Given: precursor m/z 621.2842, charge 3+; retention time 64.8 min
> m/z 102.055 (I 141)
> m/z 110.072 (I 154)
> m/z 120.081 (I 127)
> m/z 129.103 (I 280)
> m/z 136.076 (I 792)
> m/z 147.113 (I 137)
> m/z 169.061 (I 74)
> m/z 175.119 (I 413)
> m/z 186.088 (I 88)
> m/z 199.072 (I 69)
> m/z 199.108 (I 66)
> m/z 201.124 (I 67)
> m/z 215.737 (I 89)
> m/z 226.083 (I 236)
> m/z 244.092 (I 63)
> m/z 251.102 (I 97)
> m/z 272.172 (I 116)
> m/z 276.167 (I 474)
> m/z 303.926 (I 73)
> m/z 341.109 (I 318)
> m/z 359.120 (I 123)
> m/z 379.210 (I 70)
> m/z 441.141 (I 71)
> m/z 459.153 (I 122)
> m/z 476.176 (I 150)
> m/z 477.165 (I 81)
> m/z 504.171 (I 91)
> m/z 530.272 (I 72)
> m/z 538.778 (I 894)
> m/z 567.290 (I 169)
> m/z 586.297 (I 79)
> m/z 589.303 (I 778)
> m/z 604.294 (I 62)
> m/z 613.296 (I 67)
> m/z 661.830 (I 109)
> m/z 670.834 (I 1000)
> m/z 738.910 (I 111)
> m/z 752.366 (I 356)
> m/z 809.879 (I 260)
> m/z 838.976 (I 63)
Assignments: y1 +R at 175.119, y9++ at 538.778, y10++ +T at 589.303, y11++ +Y at 670.834, y12++ +Y at 752.366, y13++ +D at 809.879, b2 +EN at 244.092, b3 +D at 359.120, y11-H2O++ at 661.830, b2-H2O at 226.083, b3-H2O at 341.109, b4-H2O at 504.171, a1 at 102.055, int. TP at 199.108, Imm-F at 120.081, Imm-Y at 136.076
Best match: ENDYYTPTGEFRVDR
Chance of being right: 90%
Modifications: none
Monoisotopic mass: 1860.8279 Da
Precursor error: +1.6 ppm
From protein: Dolichyl-diphosphooligosaccharide--protein glycosyltransferase subunit STT3A (Stt3a, P46978)
Position in protein: 614-628
Species: Mus musculus
Order not fixed by the main ion series: E1-N2, P7-D14

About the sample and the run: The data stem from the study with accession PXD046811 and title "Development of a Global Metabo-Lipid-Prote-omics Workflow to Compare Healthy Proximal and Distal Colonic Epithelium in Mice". The sample derives from Mus musculus. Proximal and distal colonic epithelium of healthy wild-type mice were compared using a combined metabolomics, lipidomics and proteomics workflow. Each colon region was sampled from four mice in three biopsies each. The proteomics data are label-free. The sample: genotype: wild type; health: healthy. The peptides come from proteins digested with trypsin. Data were collected with HCD fragmentation on Q Exactive HF-X.